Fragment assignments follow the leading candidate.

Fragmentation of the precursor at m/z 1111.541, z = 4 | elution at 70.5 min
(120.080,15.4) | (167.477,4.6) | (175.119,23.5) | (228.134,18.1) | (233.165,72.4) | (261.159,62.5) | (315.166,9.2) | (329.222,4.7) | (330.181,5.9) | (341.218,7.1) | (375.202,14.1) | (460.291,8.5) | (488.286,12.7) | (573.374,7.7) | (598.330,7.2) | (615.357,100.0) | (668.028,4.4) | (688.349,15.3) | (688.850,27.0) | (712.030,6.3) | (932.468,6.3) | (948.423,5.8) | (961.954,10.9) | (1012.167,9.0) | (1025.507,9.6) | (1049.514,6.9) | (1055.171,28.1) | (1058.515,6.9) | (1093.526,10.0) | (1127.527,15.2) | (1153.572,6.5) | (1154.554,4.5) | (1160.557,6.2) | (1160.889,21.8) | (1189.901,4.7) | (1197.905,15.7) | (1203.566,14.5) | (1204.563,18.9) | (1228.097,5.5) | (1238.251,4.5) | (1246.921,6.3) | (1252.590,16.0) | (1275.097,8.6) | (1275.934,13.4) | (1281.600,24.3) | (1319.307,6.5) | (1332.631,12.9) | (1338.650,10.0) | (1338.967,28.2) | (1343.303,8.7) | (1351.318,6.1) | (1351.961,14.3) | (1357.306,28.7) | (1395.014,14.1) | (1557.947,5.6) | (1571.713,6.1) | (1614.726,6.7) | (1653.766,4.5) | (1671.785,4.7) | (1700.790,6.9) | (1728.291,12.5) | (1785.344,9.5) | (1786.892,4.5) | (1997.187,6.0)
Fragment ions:
120.080	imm. F
175.119	y1
228.134	int IGG
233.165	a2
261.159	b2
315.166	int GGLS
341.218	int IGGL
375.202	int FIGG
460.291	a5
488.286	b5
598.330	y5-NH3
615.357	y5
688.349	y11++
1160.557	y29+++
1160.889	y29+++ M+1
1203.566	y30+++
1252.590	y31+++
1281.600	y32+++
1319.307	y33+++
1357.306	y35+++
1395.014	y36+++
ID: LFIGGLSFETTDESLRSHFEQWGTLTDC[Carbamidomethyl]VVMRDPNTKR (90%)
Monoisotopic mass: 4442.1424 Da; Matched intensity: 55%; Residues whose order the peaks leave open: L1-F2, T10-D27, C28-D33, P34-K37

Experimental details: Taxon: Homo sapiens. Sample conditions: clinical group: histologically normal; time: fetal; material: ovary; extract: basic reversed-phase peptide fractionation; method: basic reversed-phase fractionation, LTQ Orbitrap Elite; fraction: 04. Digested with trypsin. Fragmentation: HCD.